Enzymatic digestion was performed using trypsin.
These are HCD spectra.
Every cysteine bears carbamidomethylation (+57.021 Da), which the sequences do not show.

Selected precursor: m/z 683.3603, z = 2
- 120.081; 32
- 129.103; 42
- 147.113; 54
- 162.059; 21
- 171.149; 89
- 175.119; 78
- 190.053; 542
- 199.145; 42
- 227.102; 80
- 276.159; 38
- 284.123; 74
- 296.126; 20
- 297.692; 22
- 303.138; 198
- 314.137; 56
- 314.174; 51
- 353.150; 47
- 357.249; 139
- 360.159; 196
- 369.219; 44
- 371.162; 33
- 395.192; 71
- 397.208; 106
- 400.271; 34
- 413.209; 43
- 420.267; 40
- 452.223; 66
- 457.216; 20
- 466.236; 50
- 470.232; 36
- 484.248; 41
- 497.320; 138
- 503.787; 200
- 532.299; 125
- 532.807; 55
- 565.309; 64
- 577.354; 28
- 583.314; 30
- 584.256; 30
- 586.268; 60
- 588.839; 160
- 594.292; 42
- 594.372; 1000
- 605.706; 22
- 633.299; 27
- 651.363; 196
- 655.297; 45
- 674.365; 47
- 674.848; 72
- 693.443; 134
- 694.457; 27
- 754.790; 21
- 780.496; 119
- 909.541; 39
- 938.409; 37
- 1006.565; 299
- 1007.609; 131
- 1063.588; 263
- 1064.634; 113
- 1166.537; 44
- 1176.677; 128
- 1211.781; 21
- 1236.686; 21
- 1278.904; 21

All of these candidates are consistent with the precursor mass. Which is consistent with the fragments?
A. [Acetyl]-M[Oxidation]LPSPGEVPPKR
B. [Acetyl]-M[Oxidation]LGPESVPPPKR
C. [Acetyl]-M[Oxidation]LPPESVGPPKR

Choice B, [Acetyl]-M[Oxidation]LGPESVPPPKR. b and y ions with a match: 9 for A, 15 for B and 9 for C.

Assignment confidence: 0.99
Peak assignments: 162.059: a1 | 175.119: y1 | 190.053: b1 | 227.102: int PE | 284.123: int GPE | 296.126: int PES-18 | 303.138: b2 | 314.137: int PES | 360.159: b3 | 397.208: int LGPE | 400.271: y3 | 457.216: b4 | 497.320: y4 | 503.787: y9(2+) | 532.299: y10(2+) | 588.839: y11(2+) | 594.372: y5 | 651.363: precursor-64(2+) | 674.365: precursor-18(2+) | 674.848: precursor-17(2+) | 693.443: y6 | 1006.565: y9 | 1063.588: y10 | 1176.677: y11